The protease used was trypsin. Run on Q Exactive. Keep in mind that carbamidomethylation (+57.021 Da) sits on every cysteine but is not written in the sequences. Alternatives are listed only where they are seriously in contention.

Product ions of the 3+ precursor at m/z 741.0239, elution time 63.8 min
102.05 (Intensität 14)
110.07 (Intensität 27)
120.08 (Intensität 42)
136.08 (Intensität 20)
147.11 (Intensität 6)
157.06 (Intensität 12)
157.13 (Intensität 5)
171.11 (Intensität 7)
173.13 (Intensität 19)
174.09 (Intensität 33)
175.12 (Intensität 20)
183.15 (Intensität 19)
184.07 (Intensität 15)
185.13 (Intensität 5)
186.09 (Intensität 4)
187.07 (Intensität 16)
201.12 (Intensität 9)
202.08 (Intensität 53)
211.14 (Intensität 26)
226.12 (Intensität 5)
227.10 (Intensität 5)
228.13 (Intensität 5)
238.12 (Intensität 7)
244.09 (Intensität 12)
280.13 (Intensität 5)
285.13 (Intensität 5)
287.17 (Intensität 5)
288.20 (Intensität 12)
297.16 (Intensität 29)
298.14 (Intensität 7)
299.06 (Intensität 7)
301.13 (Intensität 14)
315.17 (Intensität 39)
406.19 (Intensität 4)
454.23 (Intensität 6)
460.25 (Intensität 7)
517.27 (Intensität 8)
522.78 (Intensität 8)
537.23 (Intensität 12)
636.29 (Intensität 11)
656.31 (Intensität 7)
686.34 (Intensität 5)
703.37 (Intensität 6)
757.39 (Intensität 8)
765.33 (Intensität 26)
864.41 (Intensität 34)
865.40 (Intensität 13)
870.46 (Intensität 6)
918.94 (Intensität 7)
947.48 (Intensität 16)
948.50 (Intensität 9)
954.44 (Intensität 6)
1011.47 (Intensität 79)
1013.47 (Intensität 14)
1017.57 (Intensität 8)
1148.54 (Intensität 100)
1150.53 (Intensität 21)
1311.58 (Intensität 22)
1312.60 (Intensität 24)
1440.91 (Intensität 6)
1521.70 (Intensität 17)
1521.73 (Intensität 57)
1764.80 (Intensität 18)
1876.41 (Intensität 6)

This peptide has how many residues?
Residue count: 20.

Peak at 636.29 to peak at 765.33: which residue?
The interval measures 129.04 and matches glutamate (E), residue mass 129.04.

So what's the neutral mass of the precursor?
That works out to 2220.050 Da: (m/z − 1.00728) × 3.

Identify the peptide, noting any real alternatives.
NSIAAGGEPLYHFVEVMACR - 0.99

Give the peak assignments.
y1 at 175.12; y3 at 406.19; y4 at 537.23; y5 at 636.29; y6 at 765.33; y7 at 864.41; y8 at 1011.47; y9 at 1148.54; y10 at 1311.58; y10(2+) at 656.31; y12 at 1521.73; y15 at 1764.80; b2 at 202.08; b3 at 315.17; b2-H2O at 184.07; b3-H2O at 297.16; b3-NH3 at 298.14; a2 at 174.09; a3 at 287.17; internal-IA-CO at 157.13; internal-SI-CO at 173.13; internal-PL-CO at 183.15; internal-IA at 185.13; internal-AGG at 186.09; internal-GE at 187.07; internal-SI at 201.12; internal-PL at 211.14; internal-EP at 227.10; internal-GGE at 244.09; internal-HF at 285.13; internal-YH at 301.13; Imm-E at 102.05; Imm-H at 110.07; Imm-F at 120.08; Imm-Y at 136.08

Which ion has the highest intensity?
The m/z 1148.54 peak is y9, meaning the last 9 residues (HFVEVMACR), charge 1+.

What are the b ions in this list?
b2 and b3.

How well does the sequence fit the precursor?
Theoretical m/z 741.0225; mass error +1.9 ppm.

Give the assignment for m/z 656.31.
The peak at m/z 656.31 is assigned to y10(2+), which represents the last 10 residues (YHFVEVMACR), charge 2+.